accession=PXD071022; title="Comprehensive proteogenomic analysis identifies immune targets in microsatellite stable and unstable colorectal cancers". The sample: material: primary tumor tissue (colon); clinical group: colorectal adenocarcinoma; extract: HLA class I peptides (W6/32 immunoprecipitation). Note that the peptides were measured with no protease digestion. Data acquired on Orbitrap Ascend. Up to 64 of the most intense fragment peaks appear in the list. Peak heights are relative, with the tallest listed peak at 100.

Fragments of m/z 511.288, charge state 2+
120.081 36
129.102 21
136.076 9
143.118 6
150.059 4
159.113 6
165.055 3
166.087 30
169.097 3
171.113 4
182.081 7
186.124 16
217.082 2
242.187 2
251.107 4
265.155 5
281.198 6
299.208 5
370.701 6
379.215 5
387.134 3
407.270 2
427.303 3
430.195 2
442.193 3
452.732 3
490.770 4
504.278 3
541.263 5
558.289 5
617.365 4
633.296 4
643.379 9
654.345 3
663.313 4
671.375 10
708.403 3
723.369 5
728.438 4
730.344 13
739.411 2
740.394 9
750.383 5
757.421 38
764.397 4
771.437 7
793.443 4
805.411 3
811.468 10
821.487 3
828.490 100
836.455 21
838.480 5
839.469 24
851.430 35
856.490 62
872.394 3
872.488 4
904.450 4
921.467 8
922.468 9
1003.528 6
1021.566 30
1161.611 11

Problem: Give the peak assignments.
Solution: 120.081 is F immonium; 166.087 is y1; 169.097 is b2-NH3; 186.124 is b2; 217.082 is int. TD; 242.187 is int. KL; 265.155 is y2; 281.198 is b3-H2O; 299.208 is b3; 370.701 is b7-NH3++; 379.215 is b7++; 427.303 is b4; 430.195 is int. TDNV; 643.379 is b6; 723.369 is y6; 739.411 is b7-H2O; 740.394 is b7-NH3; 757.421 is b7; 828.490 is a8; 836.455 is y7; 838.480 is b8-H2O; 839.469 is b8-NH3; 856.490 is b8; 1021.566 is p

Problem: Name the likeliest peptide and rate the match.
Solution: {"GKLKTDNVF": "99%"}
Likely also present: VATTRIETM (2+), giving 150.059 is y1; 171.113 is b2; 251.107 is y2; 750.383 is y6; 771.437 is b7; 851.430 is y7; 872.488 is b8; 922.468 is y8